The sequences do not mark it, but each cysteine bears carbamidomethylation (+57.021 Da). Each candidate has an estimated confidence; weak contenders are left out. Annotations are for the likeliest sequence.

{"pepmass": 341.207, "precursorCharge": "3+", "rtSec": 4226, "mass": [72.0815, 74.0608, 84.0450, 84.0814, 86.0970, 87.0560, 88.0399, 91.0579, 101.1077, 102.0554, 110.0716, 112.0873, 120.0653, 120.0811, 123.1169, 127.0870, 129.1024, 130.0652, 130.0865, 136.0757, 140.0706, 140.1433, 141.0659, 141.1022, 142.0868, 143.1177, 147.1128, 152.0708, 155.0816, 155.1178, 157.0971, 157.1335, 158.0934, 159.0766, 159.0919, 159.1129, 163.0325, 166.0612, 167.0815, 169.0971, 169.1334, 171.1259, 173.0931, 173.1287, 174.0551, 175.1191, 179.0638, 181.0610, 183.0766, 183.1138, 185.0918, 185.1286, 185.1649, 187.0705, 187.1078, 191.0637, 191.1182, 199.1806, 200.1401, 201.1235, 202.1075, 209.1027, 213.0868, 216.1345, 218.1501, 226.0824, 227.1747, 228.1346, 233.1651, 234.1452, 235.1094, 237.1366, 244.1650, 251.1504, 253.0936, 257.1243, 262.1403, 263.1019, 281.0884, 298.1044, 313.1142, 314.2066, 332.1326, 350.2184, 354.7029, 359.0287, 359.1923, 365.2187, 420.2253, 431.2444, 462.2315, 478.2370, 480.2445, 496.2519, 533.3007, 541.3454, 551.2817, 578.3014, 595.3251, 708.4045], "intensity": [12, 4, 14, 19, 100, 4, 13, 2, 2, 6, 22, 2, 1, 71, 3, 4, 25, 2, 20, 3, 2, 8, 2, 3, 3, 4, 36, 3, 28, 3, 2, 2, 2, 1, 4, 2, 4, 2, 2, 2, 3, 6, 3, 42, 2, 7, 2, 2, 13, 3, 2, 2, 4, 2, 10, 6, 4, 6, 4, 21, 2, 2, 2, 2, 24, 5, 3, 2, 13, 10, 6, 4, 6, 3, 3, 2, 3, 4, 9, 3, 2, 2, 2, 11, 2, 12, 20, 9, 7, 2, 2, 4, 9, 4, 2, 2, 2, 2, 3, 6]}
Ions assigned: 72.0815 = imm. V; 74.0608 = y1(2+); 84.0814 = imm. K-17; 86.0970 = imm. L/I; 88.0399 = imm. D; 101.1077 = imm. K; 110.0716 = imm. H; 129.1024 = y1-18; 130.0865 = y1-17; 147.1128 = y1; 173.1287 = a2; 183.1138 = b2-18; 201.1235 = b2; 262.1403 = y2; 314.2066 = b3; 350.2184 = internal LVH; 354.7029 = y6(2+); 359.1923 = y3; 478.2370 = y4-18; 496.2519 = y4; 595.3251 = y5; 708.4045 = y6
First choice: LSLLVHPDK (prob. 90%); else LSILVHPDK (prob. 5%)
The sequence fits with Ile and with Leu.
Molecular formula: C47H80N12O13
Calculated mass: 1020.5968 Da
Matched intensity: 47%

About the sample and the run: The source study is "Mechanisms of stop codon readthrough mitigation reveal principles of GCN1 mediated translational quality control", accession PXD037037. Organisms in this study: Caenorhabditis elegans and Homo sapiens. Digestion protease: trypsin. Fragmentation by HCD; spectra measured on Q Exactive HF.